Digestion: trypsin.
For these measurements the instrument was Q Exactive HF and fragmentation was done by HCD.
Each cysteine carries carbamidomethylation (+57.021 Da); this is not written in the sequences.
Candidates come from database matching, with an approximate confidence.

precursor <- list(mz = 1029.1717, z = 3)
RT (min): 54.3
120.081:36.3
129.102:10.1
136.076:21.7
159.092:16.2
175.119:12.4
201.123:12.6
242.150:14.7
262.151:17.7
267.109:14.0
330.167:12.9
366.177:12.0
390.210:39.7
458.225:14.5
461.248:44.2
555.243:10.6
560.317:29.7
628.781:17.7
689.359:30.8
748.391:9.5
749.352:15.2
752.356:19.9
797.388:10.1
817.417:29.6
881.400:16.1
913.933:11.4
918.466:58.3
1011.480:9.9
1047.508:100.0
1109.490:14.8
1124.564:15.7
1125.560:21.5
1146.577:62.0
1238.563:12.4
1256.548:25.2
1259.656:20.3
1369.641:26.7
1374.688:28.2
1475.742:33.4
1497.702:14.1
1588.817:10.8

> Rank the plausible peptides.
EHVSEGIENNFLQITDLVETQEVAGASR
Confidence in the match: 98%

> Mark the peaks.
120.081 immonium F, 175.119 y1, 242.150 int LQ, 262.151 y2, 267.109 b2, 330.167 int ITD, 366.177 b3, 390.210 y4, 458.225 int QITD, 461.248 y5, 555.243 b10^2+, 560.317 y6, 628.781 b11^2+, 689.359 y7, 749.352 b13^2+, 752.356 b7, 797.388 b14-NH3^2+, 817.417 y8, 881.400 b8, 913.933 b16^2+, 918.466 y9, 1047.508 y10, 1109.490 b10, 1146.577 y11, 1256.548 b11, 1259.656 y12, 1369.641 b12, 1374.688 y13, 1475.742 y14, 1497.702 b13, 1588.817 y15

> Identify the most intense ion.
m/z 1047.508 represents y10, namely the last 10 residues (ETQEVAGASR), charge 1+.

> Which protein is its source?
Cruciform DNA-recognizing protein 1 (CRP1, P38845), residues 77 to 104.